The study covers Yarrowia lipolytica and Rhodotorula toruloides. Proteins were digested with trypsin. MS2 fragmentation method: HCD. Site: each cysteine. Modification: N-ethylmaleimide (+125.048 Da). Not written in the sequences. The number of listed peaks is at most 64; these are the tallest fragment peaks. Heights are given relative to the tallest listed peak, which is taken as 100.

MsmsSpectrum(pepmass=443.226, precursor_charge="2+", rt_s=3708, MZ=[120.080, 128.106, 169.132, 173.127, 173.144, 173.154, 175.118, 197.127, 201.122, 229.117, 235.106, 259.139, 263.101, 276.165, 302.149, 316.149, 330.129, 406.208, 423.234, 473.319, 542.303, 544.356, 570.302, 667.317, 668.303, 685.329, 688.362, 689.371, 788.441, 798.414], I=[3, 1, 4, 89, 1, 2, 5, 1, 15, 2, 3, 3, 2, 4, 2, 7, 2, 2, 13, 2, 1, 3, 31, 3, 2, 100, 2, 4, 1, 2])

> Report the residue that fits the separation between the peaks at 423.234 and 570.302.
Here the gap is 147.068, a match for phenylalanine (F) with its residue mass of 147.068.

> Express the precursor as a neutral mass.
Applying (m/z − 1.00728) × 2 yields 884.437 Da.

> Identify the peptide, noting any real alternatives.
SLDFFTR
Reliability: 99%
Other contenders: none

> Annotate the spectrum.
120.080 = immonium F, 173.127 = a2, 175.118 = y1, 201.122 = b2, 229.117 = internal LD, 235.106 = internal DF-CO, 259.139 = y2-NH3, 263.101 = internal DF, 276.165 = y2, 316.149 = b3, 406.208 = y3-NH3, 423.234 = y3, 570.302 = y4, 667.317 = y5-H2O, 668.303 = y5-NH3, 685.329 = y5, 798.414 = y6